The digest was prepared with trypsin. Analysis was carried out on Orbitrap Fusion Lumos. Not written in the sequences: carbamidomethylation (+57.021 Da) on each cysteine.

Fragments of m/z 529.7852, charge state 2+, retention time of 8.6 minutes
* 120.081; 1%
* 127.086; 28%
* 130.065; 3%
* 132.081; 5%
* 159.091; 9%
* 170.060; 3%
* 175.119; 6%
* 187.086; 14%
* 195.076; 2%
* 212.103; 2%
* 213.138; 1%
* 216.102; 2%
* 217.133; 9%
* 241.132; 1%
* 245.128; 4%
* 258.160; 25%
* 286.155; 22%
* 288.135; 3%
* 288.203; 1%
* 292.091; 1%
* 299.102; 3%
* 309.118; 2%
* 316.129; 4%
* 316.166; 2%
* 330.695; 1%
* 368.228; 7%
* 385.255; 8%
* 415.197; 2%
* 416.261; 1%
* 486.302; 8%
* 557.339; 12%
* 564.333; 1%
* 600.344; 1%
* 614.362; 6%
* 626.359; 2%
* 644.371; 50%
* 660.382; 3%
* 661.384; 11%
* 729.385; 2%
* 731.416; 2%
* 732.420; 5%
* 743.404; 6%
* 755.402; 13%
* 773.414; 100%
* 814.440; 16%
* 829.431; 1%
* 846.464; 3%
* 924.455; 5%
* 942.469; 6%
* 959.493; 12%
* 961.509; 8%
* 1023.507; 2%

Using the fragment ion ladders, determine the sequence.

In neutral form, the 2+ precursor at m/z 529.7852 has a mass of 1057.556 Da.

We read the y series from the C-terminus, starting from water plus a proton (19.018):
y1 175.119: +156.101 = R
y2 288.203: +113.084 = L/I
y3 385.255: +97.052 = P
y4 486.302: +101.047 = T
y5 557.339: +71.037 = A
y6 644.371: +87.032 = S
y7 773.414: +129.043 = E
y8 959.493: +186.079 = W
Intact peptide (MH+) less the final y ion: 99.07 = V

b ladder, read from the N-terminal end, beginning with a proton (1.007):
b2 286.155: +285.148 = a gap (could be E + R, or V + W, in either order)
b3 415.197: +129.042 = E

This spectrum was matched to VWESATPLR, which has a computed mass of 1057.556 Da. Telling L from I takes more than these masses.

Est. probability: 0.99
Ion assignments: 159.091 immonium W, 175.119 y1, 258.160 a2, 286.155 b2, 288.135 internal WE-CO, 288.203 y2, 316.129 internal WE, 368.228 y3-NH3, 385.255 y3, 415.197 b3, 486.302 y4, 557.339 y5, 626.359 y6-H2O, 644.371 y6, 755.402 y7-H2O, 773.414 y7, 942.469 y8-NH3, 959.493 y8